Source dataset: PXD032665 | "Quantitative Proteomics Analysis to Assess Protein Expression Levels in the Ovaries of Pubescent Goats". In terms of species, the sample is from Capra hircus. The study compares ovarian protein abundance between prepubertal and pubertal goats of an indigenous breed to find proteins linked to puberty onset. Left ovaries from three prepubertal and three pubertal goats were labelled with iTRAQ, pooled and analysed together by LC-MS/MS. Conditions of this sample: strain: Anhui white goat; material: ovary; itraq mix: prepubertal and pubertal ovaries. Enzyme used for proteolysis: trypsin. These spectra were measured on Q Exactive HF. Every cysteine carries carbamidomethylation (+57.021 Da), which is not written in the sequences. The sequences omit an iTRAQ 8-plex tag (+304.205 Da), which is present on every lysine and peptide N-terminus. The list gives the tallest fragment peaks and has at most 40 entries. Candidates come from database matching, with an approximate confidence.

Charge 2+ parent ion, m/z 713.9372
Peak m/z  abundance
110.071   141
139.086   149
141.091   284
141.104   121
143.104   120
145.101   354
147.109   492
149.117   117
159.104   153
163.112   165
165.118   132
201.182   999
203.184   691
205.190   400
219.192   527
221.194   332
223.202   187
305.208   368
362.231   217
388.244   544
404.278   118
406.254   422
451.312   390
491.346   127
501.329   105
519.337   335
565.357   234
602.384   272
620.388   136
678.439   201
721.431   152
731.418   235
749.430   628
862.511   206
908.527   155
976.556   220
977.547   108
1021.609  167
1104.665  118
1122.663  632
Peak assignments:
451.312 y(1) +K
565.357 y(2) +N
678.439 y(3) +L
908.527 y(5) +TE
1021.609 y(6) +L
406.254 b(1) +T
519.337 b(2) +L
620.388 b(3) +T
749.430 b(4) +E
862.511 b(5) +L
976.556 b(6) +N
501.329 b(2)-H2O
602.384 b(3)-H2O
731.418 b(4)-H2O
491.346 a(2)
721.431 a(4)
305.208 whole tag
Ranking: {"TLTELNK": "99%"}
PTMs: only the fixed ones
Formula: C49[13C]14H111N15[15N]2O19
Calculated monoisotopic mass: 1425.8653 Da
Precursor error: -3.8 ppm
Intensity explained: 38%
Backbone bonds with an ion: 6 of 6
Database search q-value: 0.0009
Order taken from the database: none